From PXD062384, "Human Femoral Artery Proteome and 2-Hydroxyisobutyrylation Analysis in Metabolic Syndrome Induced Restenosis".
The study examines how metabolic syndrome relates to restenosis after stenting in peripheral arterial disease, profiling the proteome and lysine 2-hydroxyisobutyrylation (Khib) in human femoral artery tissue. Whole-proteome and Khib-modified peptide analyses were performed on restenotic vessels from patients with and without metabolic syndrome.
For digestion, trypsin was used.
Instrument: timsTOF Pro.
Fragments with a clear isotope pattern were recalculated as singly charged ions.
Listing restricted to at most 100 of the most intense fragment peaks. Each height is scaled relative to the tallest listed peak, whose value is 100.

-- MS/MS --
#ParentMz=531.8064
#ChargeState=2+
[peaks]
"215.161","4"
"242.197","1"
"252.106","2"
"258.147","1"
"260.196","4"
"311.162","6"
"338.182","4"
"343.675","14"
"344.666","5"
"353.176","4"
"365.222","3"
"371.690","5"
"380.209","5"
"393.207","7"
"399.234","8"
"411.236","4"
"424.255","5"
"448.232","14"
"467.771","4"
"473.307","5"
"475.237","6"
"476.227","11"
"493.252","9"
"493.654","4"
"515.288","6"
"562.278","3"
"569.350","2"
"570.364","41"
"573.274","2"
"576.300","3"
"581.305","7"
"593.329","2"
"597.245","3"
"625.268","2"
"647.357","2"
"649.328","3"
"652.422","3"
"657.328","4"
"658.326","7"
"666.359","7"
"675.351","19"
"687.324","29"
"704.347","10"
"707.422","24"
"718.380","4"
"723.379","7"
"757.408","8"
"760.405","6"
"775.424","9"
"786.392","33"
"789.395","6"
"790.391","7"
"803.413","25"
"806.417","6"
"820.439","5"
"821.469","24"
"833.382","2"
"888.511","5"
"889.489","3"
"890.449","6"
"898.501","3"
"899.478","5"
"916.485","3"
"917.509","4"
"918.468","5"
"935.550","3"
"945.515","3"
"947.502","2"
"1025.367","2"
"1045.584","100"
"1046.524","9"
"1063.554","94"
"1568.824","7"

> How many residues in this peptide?
The peptide has 9 residues.

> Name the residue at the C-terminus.
Residue: lysine (K).

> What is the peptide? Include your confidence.
1. QLNHPNVIK (prob. 99%)

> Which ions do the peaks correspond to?
570.36 is y(5)+, 786.39 is b(7)-NH3+, 687.32 is b(6)-NH3+, 803.41 is b(7)+, 821.47 is y(7)+, 707.42 is y(6)+, 448.23 is int HPNV, 343.68 is b(6)-H2O++, 476.23 is b(4)-NH3+, 704.35 is b(6)+, 493.25 is b(4)+, 775.42 is a(7)+, 393.21 is b(7)-H2O++, 475.24 is b(4)-H2O+, 899.48 is b(8)-NH3+, 424.26 is int PNVI, 473.31 is y(4)+, 411.24 is y(7)++, 467.77 is y(8)++, 338.18 is b(3)-H2O+, 917.51 is y(8)-NH3+, 260.20 is y(2)+, 898.50 is b(8)-H2O+, 916.49 is b(8)+, 573.27 is b(5)-NH3+

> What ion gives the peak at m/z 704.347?
The ion at m/z 704.347 is b(6)+, corresponding to the first 6 residues (QLNHPN), charge 1+.

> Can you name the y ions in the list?
y2, y4, y5, y6, y7 and y8.

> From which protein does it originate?
Serine/threonine-protein kinase Nek7 (NEK7, Q8TDX7), residues 88 to 96.

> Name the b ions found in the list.
b4, b6, b7 and b8.